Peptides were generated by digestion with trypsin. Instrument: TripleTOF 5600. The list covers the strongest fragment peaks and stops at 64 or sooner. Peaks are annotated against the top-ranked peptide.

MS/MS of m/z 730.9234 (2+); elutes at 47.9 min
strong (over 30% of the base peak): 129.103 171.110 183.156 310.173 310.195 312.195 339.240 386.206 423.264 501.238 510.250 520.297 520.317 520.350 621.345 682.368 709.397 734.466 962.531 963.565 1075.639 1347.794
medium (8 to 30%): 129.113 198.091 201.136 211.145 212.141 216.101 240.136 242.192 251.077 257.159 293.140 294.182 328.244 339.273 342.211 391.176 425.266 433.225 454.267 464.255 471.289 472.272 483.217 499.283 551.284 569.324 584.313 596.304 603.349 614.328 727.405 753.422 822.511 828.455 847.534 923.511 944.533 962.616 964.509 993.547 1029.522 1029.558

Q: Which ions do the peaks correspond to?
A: y2+ +KY 310.173, y3+ +I 423.264, y4+ +P 520.317, y5+ +T 621.345, y6+ +L 734.466, y7+ +I 847.534, y8+ +D 962.531, y9+ +L 1075.639, y12+ +GSQ 1347.794, b2+ +LG 171.110, b4+ +SQ 386.206, b5+ +L 499.283, b6+ +D 614.328, b7+ +I 727.405, y2-NH3+ 293.140, y5-H2O+ 603.349, y8-H2O+ 944.533, b3-H2O+ 240.136, b6-H2O+ 596.304, b7-H2O+ 709.397, b9-H2O+ 923.511, a5+ 471.289, internal SQ-H2O 198.091, internal PI 211.145, internal SQ 216.101, internal IK 242.192, internal LTP-H2O 294.182, internal LTP 312.195, internal PIK 339.240

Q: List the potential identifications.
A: LGSQLDILTPIKY (confident, 99%)

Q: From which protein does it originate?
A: 60S ribosomal protein L13a (B6T8P1, Zea mays), residues 194 to 206; number of other genes with the same peptide: 4.

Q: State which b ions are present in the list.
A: b2, b4, b5, b6 and b7.